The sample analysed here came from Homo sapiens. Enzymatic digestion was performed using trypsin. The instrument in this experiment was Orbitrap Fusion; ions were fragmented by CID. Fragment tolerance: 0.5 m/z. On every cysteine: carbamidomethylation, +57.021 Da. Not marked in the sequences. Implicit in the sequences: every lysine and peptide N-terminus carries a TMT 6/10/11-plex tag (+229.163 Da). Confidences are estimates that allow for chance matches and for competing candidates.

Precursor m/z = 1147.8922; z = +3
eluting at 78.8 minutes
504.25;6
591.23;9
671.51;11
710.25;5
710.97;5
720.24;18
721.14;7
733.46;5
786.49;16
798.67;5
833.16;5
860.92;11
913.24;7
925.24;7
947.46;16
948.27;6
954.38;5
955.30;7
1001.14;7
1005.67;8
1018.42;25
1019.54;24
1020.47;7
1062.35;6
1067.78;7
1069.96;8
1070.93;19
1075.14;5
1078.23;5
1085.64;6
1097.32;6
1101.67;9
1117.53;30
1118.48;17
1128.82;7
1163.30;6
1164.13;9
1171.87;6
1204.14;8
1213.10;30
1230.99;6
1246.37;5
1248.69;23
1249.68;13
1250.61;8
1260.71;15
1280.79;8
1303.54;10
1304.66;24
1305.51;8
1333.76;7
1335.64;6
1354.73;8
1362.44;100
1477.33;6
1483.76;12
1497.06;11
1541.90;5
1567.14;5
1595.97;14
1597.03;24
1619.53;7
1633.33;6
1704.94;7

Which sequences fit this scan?
* ICPADPAFFSFINNSDLWVANIETGEER [high]

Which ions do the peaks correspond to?
591.23 → y5
671.51 → b4
720.24 → y6
721.14 → y6 isotope
786.49 → b5
947.46 → y8
948.27 → y8 isotope
954.38 → b7
1018.42 → y9
1069.96 → b17 2+
1101.67 → b8
1117.53 → y10
1118.48 → y10 isotope
1163.30 → b18 2+
1213.10 → b19 2+
1248.69 → b9
1249.68 → b9 isotope
1303.54 → y11
1335.64 → b10
1595.97 → b12

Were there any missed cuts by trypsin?
No site was missed.